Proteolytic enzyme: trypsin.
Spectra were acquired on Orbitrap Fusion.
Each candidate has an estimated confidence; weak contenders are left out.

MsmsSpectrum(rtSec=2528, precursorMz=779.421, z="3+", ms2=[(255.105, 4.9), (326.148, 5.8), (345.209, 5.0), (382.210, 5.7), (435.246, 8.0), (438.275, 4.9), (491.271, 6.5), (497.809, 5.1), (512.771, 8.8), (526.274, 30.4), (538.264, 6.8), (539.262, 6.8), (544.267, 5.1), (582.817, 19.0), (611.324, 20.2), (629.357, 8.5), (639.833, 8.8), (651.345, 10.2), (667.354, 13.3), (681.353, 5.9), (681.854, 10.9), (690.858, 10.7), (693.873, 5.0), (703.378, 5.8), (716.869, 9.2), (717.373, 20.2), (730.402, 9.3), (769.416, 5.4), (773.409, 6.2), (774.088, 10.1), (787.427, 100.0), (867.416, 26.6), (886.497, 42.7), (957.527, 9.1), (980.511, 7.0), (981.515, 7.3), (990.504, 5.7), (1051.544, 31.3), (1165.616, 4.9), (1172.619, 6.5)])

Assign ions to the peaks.
  345.209 y3 +TPK
  629.357 y6 +GLN
  730.402 y7 +T
  787.427 y8 +G
  886.497 y9 +V
  957.527 y10 +A
  1172.619 y13 +GGT
  538.264 b5
  651.345 b6 +L
  867.416 b8 +SE
  980.511 b9 +I
  1051.544 b10 +A
  526.274 b10²⁺
  582.817 b11²⁺ +L
  611.324 b12²⁺ +G
  639.833 b13²⁺ +G
  769.416 y8-H2O
  435.246 y9-NH3²⁺
  681.353 b14-H2O²⁺
  681.854 b14-NH3²⁺
  716.869 b15-H2O²⁺
  717.373 b15-NH3²⁺
  773.409 prec-H2O³⁺
  981.515 b9 iso1

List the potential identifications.
  N[Deamidated]TLAHLSEIALGGTAVGTGLNTPK - high, 95%

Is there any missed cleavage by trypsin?
None.

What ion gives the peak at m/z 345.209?
The peak at m/z 345.209 comes from y3, that is, the last 3 residues (TPK), charge 1+.

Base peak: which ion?
m/z 787.427: y8, the last 8 residues (GTGLNTPK), charge 1+.

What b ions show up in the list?
b5, b6, b8, b9, b10, b11, b12 and b13.